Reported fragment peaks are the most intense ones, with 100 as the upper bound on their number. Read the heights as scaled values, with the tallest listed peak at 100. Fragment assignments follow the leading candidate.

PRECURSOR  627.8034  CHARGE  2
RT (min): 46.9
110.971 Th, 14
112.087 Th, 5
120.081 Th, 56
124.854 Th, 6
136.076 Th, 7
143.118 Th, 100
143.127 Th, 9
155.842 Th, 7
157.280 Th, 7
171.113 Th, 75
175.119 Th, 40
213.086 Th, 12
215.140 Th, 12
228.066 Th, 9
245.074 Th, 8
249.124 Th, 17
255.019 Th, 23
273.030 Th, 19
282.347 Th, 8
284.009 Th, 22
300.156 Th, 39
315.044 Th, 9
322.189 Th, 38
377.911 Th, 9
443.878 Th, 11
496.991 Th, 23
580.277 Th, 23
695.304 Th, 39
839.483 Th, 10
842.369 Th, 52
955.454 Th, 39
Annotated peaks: y1 +R = 175.119; y2 +F = 322.189; y4 +EE = 580.277; y5 +D = 695.304; y6 +F = 842.369; y7 +I = 955.454; b1 +[Acetyl]-K = 171.113; b2 +E = 300.156; a1 = 143.118; Imm-R-NH3 = 112.087; Imm-F = 120.081
Top candidate: [Acetyl]-KEIFDEEFR
Reliability: 99%
Theoretical neutral mass: 1253.5928 Da
Bond coverage: 7 of 8

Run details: Source species: Homo sapiens. Fragmentation by HCD.